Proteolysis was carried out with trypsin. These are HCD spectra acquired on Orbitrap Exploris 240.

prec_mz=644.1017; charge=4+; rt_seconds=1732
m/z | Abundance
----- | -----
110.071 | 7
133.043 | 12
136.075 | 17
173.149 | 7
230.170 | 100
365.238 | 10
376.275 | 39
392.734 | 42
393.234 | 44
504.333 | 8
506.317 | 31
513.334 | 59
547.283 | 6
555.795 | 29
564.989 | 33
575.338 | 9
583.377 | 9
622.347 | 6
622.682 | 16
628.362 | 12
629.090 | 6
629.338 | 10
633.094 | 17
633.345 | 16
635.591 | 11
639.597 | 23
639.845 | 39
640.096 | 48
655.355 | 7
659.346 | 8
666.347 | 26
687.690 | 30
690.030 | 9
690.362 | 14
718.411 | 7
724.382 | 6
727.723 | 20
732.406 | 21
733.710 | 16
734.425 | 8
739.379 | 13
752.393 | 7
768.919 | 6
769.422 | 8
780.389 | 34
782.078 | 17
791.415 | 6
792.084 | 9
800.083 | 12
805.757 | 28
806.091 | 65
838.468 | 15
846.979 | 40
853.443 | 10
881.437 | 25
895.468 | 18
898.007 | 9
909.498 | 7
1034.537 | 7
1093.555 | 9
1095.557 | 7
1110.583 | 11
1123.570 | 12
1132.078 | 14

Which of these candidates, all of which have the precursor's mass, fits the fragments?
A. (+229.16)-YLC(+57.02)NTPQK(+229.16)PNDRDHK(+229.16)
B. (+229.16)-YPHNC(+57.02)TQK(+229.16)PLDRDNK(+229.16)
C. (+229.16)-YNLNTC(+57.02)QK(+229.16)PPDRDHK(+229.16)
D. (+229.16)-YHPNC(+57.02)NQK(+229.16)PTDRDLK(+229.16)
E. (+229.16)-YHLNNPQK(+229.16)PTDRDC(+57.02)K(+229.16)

Choice A ((+229.16)-YLC(+57.02)NTPQK(+229.16)PNDRDHK(+229.16)).

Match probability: 99%
Explained peaks: tag ion at 230.170, y2 at 513.334, prec-NH3⁴⁺ isotope at 640.096, b1 at 393.234, y4²⁺ at 392.734, y10²⁺ at 846.979, prec-NH3⁴⁺ at 639.845, y1 at 376.275, b4 at 780.389, y10³⁺ at 564.989, b2 at 506.317, b13³⁺ at 687.690, y7²⁺ at 555.795, b3 at 666.347, b5 at 881.437, prec-H2O⁴⁺ at 639.597, b8²⁺ at 732.406, y14³⁺ at 727.723, b11²⁺ at 895.468, imm. Y at 136.075, y10-NH3²⁺ at 838.468, y13³⁺ isotope at 690.362, imm. C(cam) at 133.043, y3 at 628.362, y7 at 1110.583, a5 at 853.443, a1 at 365.238, y7-NH3 at 1093.555, y13³⁺ at 690.030, int PQK(+229.16) at 583.377, y8²⁺ at 734.425, a4 at 752.393, int PQK(+229.16)PND at 909.498, y13²⁺ at 1034.537, imm. H at 110.071, y7-NH3²⁺ at 547.283